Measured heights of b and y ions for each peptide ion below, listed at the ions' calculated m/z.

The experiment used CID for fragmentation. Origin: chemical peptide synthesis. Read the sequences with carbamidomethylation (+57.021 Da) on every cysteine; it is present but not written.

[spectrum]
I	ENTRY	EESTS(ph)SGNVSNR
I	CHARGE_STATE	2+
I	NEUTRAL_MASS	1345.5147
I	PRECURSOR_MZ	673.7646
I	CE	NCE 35
| Peak m/z | Abundance | Ion |
| :--- | :--- | :--- |
| 376.194 | 100 | y_3 |
| 646.327 | 35 | y_6 |
| 475.262 | 28 | y_4 |
| 900.357 | 20 | y_8 |
| 589.305 | 19 | y_5 |
| 733.359 | 18 | y_7 |
| 289.162 | 14 | y_2 |
| 1088.437 | 14 | y_10 |
| 544.722 | 13 | y_10++ |
| 971.335 | 11 | b_9 |
| 259.092 | 6 | b_2 |
| 609.243 | 5 | y_11++ |
| 1001.405 | 5 | y_9 |
| 447.172 | 4 | b_4 |
| 501.206 | 4 | y_9++ |
| 346.124 | 3 | b_3 |
| 872.267 | 2 | b_8 |
| 614.171 | 1 | b_5 |
| 758.224 | 1 | b_7 |

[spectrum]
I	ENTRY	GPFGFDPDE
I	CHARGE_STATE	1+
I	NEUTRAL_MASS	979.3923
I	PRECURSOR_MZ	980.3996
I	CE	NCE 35
| Peak m/z | Abundance | Ion |
| :--- | :--- | :--- |
| 621.267 | 100 | b_6 |
| 833.346 | 24 | b_8 |
| 360.140 | 13 | y_3 |
| 506.240 | 13 | b_5 |
| 622.235 | 13 | y_5 |
| 475.167 | 11 | y_4 |
| 826.325 | 10 | y_7 |
| 679.257 | 9 | y_6 |
| 923.378 | 9 | y_8 |
| 718.320 | 4 | b_7 |
| 302.150 | 3 | b_3 |

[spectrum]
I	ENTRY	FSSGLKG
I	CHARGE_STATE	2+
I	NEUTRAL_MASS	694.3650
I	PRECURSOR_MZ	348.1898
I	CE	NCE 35
| Peak m/z | Abundance | Ion |
| :--- | :--- | :--- |
| 461.272 | 100 | y_5 |
| 235.108 | 49 | b_2 |
| 548.304 | 21 | y_6 |
| 374.240 | 9 | y_4 |
| 310.674 | 7 | b_6++ |
| 322.140 | 4 | b_3 |
| 492.245 | 4 | b_5 |
| 204.134 | 3 | y_2 |
| 317.218 | 3 | y_3 |
| 620.340 | 1 | b_6 |

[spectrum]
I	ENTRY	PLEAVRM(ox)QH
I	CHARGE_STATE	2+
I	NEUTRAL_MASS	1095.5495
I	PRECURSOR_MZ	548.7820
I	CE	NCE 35
| Peak m/z | Abundance | Ion |
| :--- | :--- | :--- |
| 941.487 | 100 | b_8 |
| 500.256 | 75 | y_8++ |
| 757.377 | 62 | y_6 |
| 443.714 | 57 | y_7++ |
| 886.420 | 57 | y_7 |
| 587.272 | 50 | y_4 |
| 411.224 | 46 | b_4 |
| 471.247 | 43 | b_8++ |
| 340.187 | 38 | b_3 |
| 686.340 | 38 | y_5 |
| 211.144 | 31 | b_2 |
| 510.292 | 25 | b_5 |
| 379.192 | 19 | y_6++ |
| 666.393 | 17 | b_6 |
| 431.171 | 12 | y_3 |
| 813.429 | 11 | b_7 |
| 156.077 | 7 | y_1 |
| 294.140 | 3 | y_4++ |
| 999.504 | 1 | y_8 |

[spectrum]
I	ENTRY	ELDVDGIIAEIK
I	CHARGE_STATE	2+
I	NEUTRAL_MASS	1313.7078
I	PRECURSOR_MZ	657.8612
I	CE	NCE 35
| Peak m/z | Abundance | Ion |
| :--- | :--- | :--- |
| 573.361 | 100 | y_5 |
| 858.493 | 92 | y_8 |
| 743.466 | 56 | y_7 |
| 460.277 | 38 | y_4 |
| 1072.589 | 27 | y_10 |
| 957.562 | 14 | y_9 |
| 389.239 | 11 | y_3 |
| 260.197 | 10 | y_2 |
| 742.362 | 10 | b_7 |
| 572.256 | 8 | b_5 |
| 855.446 | 8 | b_8 |
| 358.161 | 6 | b_3 |
| 457.229 | 6 | b_4 |
| 686.445 | 6 | y_6 |
| 926.483 | 6 | b_9 |
| 1055.526 | 6 | b_10 |
| 243.134 | 4 | b_2 |
| 1168.610 | 4 | b_11 |
| 536.798 | 3 | y_10++ |
| 593.340 | 2 | y_11++ |
| 372.237 | 1 | y_7++ |
| 479.284 | 1 | y_9++ |
| 629.278 | 1 | b_6 |